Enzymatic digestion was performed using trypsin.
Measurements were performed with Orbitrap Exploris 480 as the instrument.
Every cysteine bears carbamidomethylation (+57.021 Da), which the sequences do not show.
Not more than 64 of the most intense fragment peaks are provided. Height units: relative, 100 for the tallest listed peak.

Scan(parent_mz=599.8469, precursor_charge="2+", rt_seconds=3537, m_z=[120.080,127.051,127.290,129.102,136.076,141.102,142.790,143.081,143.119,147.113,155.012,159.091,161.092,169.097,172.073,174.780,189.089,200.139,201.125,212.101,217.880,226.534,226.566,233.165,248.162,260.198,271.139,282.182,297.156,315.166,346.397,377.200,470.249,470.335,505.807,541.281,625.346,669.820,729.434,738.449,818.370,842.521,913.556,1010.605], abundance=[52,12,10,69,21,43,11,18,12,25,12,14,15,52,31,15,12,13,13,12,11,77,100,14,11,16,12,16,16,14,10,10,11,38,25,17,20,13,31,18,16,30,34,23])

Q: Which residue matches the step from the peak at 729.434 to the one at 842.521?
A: The spacing of 113.087 matches leucine or isoleucine (L/I), whose residue mass is 113.084.

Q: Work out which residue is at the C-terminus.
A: Lysine, symbol K.

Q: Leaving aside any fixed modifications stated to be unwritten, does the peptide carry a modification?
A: The answer is no.

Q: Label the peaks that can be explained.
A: y1-18 (129.102) | y4 (470.335) | y8 (913.556) | y6 (729.434) | y7 (842.521) | y9(2+) (505.807) | y1 (147.113) | y9 (1010.605) | internal PALMQ (541.281) | y2 (260.198) | internal PAL (282.182) | a2 (161.092) | b2 (189.089)

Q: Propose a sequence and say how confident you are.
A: STPALMQPIIK (99%)